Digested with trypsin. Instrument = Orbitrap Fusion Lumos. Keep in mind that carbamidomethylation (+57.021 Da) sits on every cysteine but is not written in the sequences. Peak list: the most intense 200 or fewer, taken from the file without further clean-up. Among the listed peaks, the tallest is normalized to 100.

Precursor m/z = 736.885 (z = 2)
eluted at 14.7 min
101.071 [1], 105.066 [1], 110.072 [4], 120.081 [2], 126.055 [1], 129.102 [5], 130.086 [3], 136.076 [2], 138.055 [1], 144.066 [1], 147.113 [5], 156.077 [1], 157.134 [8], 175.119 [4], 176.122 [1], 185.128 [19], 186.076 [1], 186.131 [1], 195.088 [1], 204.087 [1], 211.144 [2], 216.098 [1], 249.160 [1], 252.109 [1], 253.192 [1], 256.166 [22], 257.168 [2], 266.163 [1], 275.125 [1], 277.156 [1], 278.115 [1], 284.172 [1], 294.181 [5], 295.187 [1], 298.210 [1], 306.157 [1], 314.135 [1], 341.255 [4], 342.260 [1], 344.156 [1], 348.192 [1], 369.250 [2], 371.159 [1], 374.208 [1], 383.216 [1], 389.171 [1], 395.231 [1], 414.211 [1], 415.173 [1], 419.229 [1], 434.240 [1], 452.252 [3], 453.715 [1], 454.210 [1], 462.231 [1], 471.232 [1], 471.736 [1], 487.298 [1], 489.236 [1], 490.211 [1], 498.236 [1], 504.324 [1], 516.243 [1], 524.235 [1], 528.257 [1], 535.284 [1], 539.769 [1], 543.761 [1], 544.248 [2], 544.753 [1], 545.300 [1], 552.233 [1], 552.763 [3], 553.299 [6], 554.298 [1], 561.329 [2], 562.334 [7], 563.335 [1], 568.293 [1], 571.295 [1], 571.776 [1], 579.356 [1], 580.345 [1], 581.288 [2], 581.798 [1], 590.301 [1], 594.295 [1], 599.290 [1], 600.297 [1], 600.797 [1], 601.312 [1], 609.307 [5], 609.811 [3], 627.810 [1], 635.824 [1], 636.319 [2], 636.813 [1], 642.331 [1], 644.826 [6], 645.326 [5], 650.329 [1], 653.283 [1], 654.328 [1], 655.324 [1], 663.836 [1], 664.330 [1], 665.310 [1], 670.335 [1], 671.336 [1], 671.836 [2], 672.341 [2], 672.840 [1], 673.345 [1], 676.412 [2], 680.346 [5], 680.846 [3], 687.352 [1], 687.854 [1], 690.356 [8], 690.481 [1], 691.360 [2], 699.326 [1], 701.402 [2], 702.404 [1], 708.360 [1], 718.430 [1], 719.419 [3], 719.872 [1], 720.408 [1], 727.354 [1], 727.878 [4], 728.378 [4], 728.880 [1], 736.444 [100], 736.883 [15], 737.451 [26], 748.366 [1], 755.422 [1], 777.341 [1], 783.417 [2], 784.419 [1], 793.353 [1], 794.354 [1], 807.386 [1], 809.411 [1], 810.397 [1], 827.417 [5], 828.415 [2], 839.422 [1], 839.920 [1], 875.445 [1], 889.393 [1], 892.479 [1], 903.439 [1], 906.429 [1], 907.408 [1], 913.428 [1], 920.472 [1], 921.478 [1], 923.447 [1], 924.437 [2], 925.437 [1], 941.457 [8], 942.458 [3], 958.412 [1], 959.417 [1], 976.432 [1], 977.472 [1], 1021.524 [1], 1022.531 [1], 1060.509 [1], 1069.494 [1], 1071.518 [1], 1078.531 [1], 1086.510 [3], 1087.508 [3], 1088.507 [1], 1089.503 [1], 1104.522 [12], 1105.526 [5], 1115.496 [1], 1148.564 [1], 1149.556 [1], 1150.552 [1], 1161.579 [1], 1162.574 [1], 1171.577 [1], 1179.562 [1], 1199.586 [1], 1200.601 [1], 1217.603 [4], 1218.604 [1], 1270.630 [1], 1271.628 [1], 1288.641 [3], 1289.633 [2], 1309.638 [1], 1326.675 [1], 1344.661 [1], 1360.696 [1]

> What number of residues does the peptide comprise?
Its length is 13 residues.

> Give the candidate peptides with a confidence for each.
LAALYNHHTGTFK
Certainty: 99%
Other contenders: none

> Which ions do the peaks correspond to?
256.17 -> b3, 185.13 -> b2, 736.88 -> prec++, 1104.52 -> y9, 690.36 -> y6, 941.46 -> y8, 157.13 -> a2, 644.83 -> y11++, 553.30 -> y5, 680.35 -> y12++, 827.42 -> y7, 129.10 -> y1-H2O, 645.33 -> y11++ M+1, 609.31 -> y10++, 147.11 -> y1, 1105.53 -> y9 M+1, 294.18 -> y2, 110.07 -> H immonium, 727.88 -> prec-H2O++, 728.38 -> prec-H2O++ M+1, 1217.60 -> y10, 341.26 -> a4, 552.76 -> y9++, 452.25 -> y4, 942.46 -> y8 M+1, 1288.64 -> y11, 1087.51 -> y9-NH3, 609.81 -> y10++ M+1, 680.85 -> y12++ M+1, 1086.51 -> y9-H2O, 130.09 -> y1-NH3, 672.34 -> y6-H2O, 136.08 -> Y immonium, 828.42 -> y7 M+1, 581.29 -> b11-H2O++, 257.17 -> b3 M+1, 636.32 -> y11-NH3++, 924.44 -> y8-NH3, 369.25 -> b4, 544.25 -> y9-NH3++, 691.36 -> y6 M+1, 1289.63 -> y11 M+1, 671.84 -> y12-NH3++, 120.08 -> F immonium, 783.42 -> b7, 1218.60 -> y10 M+1, 809.41 -> y7-H2O, 923.45 -> y8-H2O, 920.47 -> b8, 1161.58 -> b11-H2O, 600.80 -> y10-NH3++, 728.88 -> prec-H2O++ M+2, 673.35 -> y6-H2O M+1, 471.23 -> y8++, 635.82 -> y11-H2O++, 554.30 -> y5 M+1, 419.23 -> internal AALY, 395.23 -> y3, 755.42 -> a7, 671.34 -> y12-H2O++, 348.19 -> internal ALY, 1270.63 -> y11-H2O, 186.13 -> b2 M+1, 552.23 -> internal YNHH, 590.30 -> b11++, 543.76 -> y9-H2O++, 389.17 -> internal NHH, 1199.59 -> y10-H2O, 1271.63 -> y11-H2O M+1, 252.11 -> internal NH, 1162.57 -> b11-H2O M+1, 892.48 -> a8, 1022.53 -> b9 M+1, 925.44 -> y8-NH3 M+1, 414.21 -> y7++, 1088.51 -> y9-NH3 M+1, 1078.53 -> b10, 434.24 -> y4-H2O, 415.17 -> internal YNH, 535.28 -> y5-H2O, 277.16 -> y2-NH3, 1021.52 -> b9, 471.74 -> y8++ M+1, 903.44 -> b8-NH3, 342.26 -> a4 M+1, 921.48 -> b8 M+1, 810.40 -> y7-NH3, 784.42 -> b7 M+1, 528.26 -> internal LYNH, 275.13 -> internal HH, 544.75 -> y9-NH3++ M+1, 1089.50 -> y9-NH3 M+2, 655.32 -> b12-NH3++, 1326.68 -> b12, 278.12 -> internal YN, 462.23 -> y8-H2O++, 663.84 -> b12++, 539.77 -> b10++, 1309.64 -> b12-NH3, 295.19 -> y2 M+1

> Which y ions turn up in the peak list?
y1, y2, y3, y4, y5, y6, y7, y8, y9, y10, y11 and y12.